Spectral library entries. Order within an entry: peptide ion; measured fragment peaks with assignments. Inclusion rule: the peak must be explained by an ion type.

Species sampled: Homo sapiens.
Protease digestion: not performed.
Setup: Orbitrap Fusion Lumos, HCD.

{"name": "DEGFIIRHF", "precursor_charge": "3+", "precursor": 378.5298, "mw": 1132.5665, "peaks": [[110.07, 0.122, "H immonium"], [120.08, 1.000, "F immonium"], [166.09, 0.187, "y1"], [217.08, 0.186, "a2"], [245.08, 0.062, "b2"], [286.67, 0.063, "y4^2+"], [303.14, 0.053, "y2"], [343.21, 0.151, "y5^2+"], [383.28, 0.071, "internal-IIR"], [442.22, 0.038, "y3-17"], [445.26, 0.046, "y7^2+"], [459.25, 0.089, "y3"], [572.33, 0.410, "y4"], [685.42, 0.269, "y5"]]}
Confidence: 0.99

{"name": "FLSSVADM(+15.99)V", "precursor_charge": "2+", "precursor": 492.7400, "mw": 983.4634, "peaks": [[118.09, 0.133, "y1"], [120.08, 0.784, "F immonium"], [187.07, 0.051, "internal-AD"], [187.11, 0.121, "internal-SV"], [201.12, 0.117, "y2-64"], [233.16, 1.000, "a2"], [247.11, 0.039, "y2-18"], [256.13, 0.109, "internal-SSV-18"], [261.16, 0.296, "b2"], [263.07, 0.162, "internal-DM(+15.99)"], [265.12, 0.207, "y2"], [274.14, 0.047, "internal-SSV"], [286.14, 0.041, "internal-VAD"], [316.15, 0.053, "y3-64"], [334.11, 0.219, "internal-ADM(+15.99)"], [345.18, 0.048, "internal-SSVA"], [348.19, 0.066, "b3"], [380.15, 0.125, "y3"], [387.19, 0.048, "y4-64"], [417.21, 0.045, "b4-18"], [433.17, 0.084, "y4-18"], [451.19, 0.066, "y4"], [516.28, 0.064, "b5-18"], [534.29, 0.042, "b5"], [573.29, 0.046, "y6-64"], [660.32, 0.245, "y7-64"], [702.35, 0.060, "b7-18"], [720.36, 0.132, "b7"]]}
Confidence: 0.99